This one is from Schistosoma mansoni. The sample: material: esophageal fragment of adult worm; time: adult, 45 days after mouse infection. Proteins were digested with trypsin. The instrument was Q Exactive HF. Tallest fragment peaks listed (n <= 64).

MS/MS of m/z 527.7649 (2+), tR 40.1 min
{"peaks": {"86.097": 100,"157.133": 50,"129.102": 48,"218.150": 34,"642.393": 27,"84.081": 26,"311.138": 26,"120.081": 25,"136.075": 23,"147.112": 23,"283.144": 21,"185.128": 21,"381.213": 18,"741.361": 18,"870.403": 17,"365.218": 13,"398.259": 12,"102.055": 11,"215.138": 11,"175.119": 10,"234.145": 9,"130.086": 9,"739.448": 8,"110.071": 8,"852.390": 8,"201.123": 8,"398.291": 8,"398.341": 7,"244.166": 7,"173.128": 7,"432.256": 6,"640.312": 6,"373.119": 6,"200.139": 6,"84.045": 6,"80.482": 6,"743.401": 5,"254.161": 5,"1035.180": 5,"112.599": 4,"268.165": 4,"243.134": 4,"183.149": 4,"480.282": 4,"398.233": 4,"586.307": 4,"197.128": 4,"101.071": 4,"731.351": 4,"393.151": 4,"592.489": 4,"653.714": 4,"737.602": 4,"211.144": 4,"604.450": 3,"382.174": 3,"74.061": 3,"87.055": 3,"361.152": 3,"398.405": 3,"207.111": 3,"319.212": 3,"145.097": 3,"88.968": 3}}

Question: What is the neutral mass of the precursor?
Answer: M = (m/z − 1.00728) × 2 = 1053.515 Da.

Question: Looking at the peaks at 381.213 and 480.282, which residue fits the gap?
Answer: For a gap of 99.069, the match is valine (V), with residue mass 99.068.

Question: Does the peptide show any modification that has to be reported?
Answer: Modified: yes (carbamidomethylation on C5).

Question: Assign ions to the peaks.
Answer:
  147.112 y1 +K
  234.145 y2 +S
  381.213 y3 +F
  480.282 y4 +V
  640.312 y5 +C[+57.0215]
  741.361 y6 +T
  870.403 y7 +E
  185.128 b2 +AL
  129.102 y1-H2O
  130.086 y1-NH3
  852.390 y7-H2O
  157.133 a2
  215.138 int LE-CO
  243.134 int LE
  361.152 int TC[+57.0215]V
  74.061 imm T
  84.045 imm E-H2O
  84.081 imm K-NH3
  86.097 imm L/I
  102.055 imm E
  120.081 imm F

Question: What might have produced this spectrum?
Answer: ALETC[+57.0215]VFSK (high, 99%)

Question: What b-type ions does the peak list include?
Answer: b2.

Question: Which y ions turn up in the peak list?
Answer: y1, y2, y3, y4, y5, y6 and y7.

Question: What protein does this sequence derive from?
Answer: Dynein heavy chain, cytoplasmic (A0A3Q0KQP0), residues 885 to 893; number of other genes with the same peptide: 3.

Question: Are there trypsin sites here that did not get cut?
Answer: There are none.